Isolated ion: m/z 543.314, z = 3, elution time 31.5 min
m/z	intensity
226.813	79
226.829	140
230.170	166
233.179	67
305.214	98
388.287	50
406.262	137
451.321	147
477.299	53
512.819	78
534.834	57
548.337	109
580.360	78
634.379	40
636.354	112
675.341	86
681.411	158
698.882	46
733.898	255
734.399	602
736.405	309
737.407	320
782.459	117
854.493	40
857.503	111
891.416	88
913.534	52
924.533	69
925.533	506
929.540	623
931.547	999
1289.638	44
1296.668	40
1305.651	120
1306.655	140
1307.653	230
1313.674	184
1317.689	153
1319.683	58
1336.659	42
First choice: (+304.21)-K(+304.21)SEAAATADR
Reliability: fairly confident, 90%
PTMs: a TMTpro tag on the N-terminus and a TMTpro tag on K1 | Formula: C56[13C]14H120N16[15N]4O23 | Calculated monoisotopic mass: 1626.9186 Da | Explained intensity: 8% | Bonds covered: 5 of 9 | Organism: Bdellovibrio bacteriovorus | Precursor neutral mass: 1626.920 Da
Matched peaks:
305.21 cleaved tag
477.30 b3²⁺
512.82 b4²⁺
548.34 b5²⁺
634.38 b7²⁺
675.34 y7
891.42 y9

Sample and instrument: This sample is of Bdellovibrio bacteriovorus HD100 origin. Recorded for this sample: strain: HD100 and K-12 MG1655; material: cell pellet; genotype: wild type; medium: Ca/HEPES buffer. Proteins were cut into peptides with trypsin. MS instrument: Orbitrap Fusion Lumos.